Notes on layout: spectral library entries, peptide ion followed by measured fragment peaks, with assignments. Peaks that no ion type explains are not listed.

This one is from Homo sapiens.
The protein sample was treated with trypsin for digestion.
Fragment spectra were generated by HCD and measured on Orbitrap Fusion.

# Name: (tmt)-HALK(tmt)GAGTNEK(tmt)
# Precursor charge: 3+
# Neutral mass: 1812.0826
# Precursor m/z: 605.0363
mass=230.1701 abundance=100.0 id=whole tag
mass=367.2289 abundance=43.0 id=b1
mass=376.2759 abundance=26.4 id=y1
mass=438.2657 abundance=24.2 id=b2
mass=454.8078 abundance=25.5 id=b4^2
mass=483.3181 abundance=12.5 id=b5^2
mass=518.8381 abundance=26.3 id=b6^2
mass=547.3506 abundance=14.6 id=b7^2
mass=551.3504 abundance=16.5 id=b3
mass=599.0320 abundance=35.3 id=p-H2O^3
mass=619.3589 abundance=12.5 id=y3
mass=631.8772 abundance=22.4 id=y8^2
mass=654.8947 abundance=11.6 id=b9^2
mass=688.4193 abundance=37.5 id=y9^2
mass=719.4155 abundance=20.5 id=b10^2
mass=723.9386 abundance=96.8 id=y10^2
mass=777.4303 abundance=32.2 id=y5
mass=848.4674 abundance=13.0 id=y6
mass=905.4891 abundance=37.6 id=y7
//
Conf.: near certain